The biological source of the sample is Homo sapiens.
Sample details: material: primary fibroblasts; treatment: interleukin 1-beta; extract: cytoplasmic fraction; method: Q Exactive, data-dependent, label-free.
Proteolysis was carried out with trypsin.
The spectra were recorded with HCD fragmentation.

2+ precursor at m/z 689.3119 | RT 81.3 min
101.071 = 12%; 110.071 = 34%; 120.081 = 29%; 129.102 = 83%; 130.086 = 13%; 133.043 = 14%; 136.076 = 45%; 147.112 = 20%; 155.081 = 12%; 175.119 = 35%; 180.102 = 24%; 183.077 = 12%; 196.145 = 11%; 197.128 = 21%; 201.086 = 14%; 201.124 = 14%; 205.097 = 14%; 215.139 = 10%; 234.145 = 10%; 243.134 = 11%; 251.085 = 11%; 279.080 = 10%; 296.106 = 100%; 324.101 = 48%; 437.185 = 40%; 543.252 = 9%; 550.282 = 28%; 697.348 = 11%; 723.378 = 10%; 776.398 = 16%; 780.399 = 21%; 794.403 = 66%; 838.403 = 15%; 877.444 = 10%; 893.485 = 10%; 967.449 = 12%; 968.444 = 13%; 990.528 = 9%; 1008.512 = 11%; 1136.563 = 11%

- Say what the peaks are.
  {"a2": 296.106, "y1-H2O": 129.102, "y8": 794.403, "b2": 324.101, "imm Y": 136.076, "b3": 437.185, "imm F": 120.081, "y6": 550.282, "y1": 147.112, "y8-H2O": 776.398, "a1": 133.043, "internal-FG": 205.097, "y1-NH3": 130.086, "y7": 697.348, "y9-CH4SO": 877.444, "y2": 234.145, "y10-CH4SO": 990.528}

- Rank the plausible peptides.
  C(+57.02)YLM(+15.99)PFGTGTSK (very high)

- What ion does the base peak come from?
  For m/z 296.106, the assignment is a2: the first 2 residues (CY), charge 1+, minus CO.

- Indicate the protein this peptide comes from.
  Cytochrome P450 7B1 (CYP7B1, O75881), residues 437 to 448.

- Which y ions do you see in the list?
  y1, y2, y6, y7 and y8.